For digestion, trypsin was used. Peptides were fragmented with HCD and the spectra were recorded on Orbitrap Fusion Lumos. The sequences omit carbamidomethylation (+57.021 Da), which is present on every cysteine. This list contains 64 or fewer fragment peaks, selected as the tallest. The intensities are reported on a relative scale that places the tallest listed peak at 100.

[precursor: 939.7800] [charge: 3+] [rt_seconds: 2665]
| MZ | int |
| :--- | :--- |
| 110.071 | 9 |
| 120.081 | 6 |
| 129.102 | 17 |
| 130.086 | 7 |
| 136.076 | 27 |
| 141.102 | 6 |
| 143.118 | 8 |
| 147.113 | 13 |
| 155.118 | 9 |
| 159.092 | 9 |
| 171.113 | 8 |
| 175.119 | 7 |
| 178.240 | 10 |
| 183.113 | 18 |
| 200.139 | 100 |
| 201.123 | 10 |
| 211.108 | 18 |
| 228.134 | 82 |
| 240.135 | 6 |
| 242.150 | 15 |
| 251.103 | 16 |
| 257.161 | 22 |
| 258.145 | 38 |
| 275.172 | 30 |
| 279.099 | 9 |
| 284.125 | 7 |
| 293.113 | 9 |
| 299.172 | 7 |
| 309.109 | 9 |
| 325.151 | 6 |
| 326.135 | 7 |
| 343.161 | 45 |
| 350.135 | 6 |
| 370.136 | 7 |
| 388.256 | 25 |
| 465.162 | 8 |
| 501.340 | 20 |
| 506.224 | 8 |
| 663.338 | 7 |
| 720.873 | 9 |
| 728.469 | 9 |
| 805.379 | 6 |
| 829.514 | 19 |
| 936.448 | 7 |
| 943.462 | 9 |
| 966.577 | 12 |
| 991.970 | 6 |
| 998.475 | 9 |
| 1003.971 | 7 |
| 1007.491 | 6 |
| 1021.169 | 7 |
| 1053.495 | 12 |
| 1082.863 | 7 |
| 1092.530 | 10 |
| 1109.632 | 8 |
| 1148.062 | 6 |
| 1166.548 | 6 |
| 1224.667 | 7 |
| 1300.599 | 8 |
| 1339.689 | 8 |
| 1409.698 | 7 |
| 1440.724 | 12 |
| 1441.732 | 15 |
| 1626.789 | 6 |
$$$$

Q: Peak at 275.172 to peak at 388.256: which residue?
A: For a gap of 113.084, the match is leucine or isoleucine (L/I), with residue mass 113.084.

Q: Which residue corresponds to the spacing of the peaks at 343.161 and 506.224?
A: The observed gap, 163.063, agrees with the residue mass of tyrosine (Y), 163.063.

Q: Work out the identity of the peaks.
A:
  200.139 a2
  228.134 b2
  343.161 b3
  258.145 y2-NH3
  275.172 y2
  136.076 immonium Y
  388.256 y3
  257.161 y2-H2O
  501.340 y4
  829.514 y7
  211.108 b2-NH3
  129.102 y1-H2O
  251.103 internal-DY-CO
  1441.732 y12 iso1
  242.150 internal-IQ
  147.113 y1
  1440.724 y12
  966.577 y8
  159.092 immonium W
  110.071 immonium H
  728.469 y6
  720.873 y12^2+
  998.475 y17-NH3^2+
  293.113 internal-YE
  279.099 internal-DY
  465.162 internal-DYEG
  1109.632 y9
  1339.689 y11
  143.118 internal-GI-CO
  171.113 internal-GI
  506.224 b4
  326.135 b3-NH3
  299.172 internal-GIQ
  1224.667 y10
  130.086 y1-NH3
  350.135 internal-YEG
  325.151 b3-H2O
  1148.062 y20-NH3^2+
  805.379 b7

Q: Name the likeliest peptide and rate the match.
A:
* NLDYEGIQSNGWTDDE[+14.0157]HTNLLIQK - 90%

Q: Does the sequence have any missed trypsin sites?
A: Missed sites: 0.

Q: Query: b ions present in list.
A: b2, b3, b4 and b7.